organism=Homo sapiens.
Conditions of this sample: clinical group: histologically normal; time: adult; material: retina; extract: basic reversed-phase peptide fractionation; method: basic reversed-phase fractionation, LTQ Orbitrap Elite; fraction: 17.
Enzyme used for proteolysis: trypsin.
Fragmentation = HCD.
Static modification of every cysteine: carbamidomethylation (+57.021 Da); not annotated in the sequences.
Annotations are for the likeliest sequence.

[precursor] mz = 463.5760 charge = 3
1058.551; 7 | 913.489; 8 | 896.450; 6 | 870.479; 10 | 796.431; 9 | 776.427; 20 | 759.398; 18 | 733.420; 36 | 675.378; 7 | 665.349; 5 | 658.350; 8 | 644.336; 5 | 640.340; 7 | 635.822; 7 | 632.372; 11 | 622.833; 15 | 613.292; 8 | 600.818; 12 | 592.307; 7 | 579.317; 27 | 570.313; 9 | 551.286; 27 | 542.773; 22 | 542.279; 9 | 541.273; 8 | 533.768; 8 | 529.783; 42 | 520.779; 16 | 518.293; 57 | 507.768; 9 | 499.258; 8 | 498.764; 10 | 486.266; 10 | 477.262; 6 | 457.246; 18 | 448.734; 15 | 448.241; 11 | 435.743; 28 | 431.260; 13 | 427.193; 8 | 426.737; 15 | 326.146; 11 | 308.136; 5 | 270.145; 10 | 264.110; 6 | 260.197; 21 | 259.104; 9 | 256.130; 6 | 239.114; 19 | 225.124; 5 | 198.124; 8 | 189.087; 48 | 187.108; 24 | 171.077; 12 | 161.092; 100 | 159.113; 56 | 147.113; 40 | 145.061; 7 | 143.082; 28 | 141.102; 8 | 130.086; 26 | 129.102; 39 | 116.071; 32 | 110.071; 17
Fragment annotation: y1 +K at 147.113 | y2 +L at 260.197 | y6 at 675.378 | y7 +T at 776.427 | y8 +H at 913.489 | y8++ at 457.246 | y9++ +T at 507.768 | y10++ +S at 551.286 | y11++ +V at 600.818 | y12++ +S at 644.336 | b2 +TS at 189.087 | b6 at 613.292 | y1-H2O at 129.102 | y1-NH3 at 130.086 | y6-NH3 at 658.350 | y7-NH3 at 759.398 | y8-H2O++ at 448.241 | y8-NH3++ at 448.734 | y9-H2O++ at 498.764 | y9-NH3++ at 499.258 | y10-H2O++ at 542.279 | y10-NH3++ at 542.773 | y11-NH3++ at 592.307 | y12-NH3++ at 635.822 | b2-H2O at 171.077 | b3-H2O at 270.145 | a2 at 161.092 | int SG at 145.061 | int SV-CO at 159.113 | int SV at 187.108 | int TH at 239.114 | int STH-H2O at 308.136 | int STH at 326.146 | int STHT at 427.193 | imm H at 110.071
Call: TSVSTHTRSGN(+0.98)LK
ID confidence: 85%
Close rivals: TSVSTHTR(+0.98)SGNLK (prob. 15%)
Chemical formula: C56H97N19O22
Calculated monoisotopic mass: 1387.7056 Da
Share of listed intensity explained: 60%
Backbone bonds with an ion: 9 of 12
Protein match: Soluble lamin-associated protein of 75 kDa (FAM169A, Q9Y6X4)
Precursor neutral mass: 1387.706 Da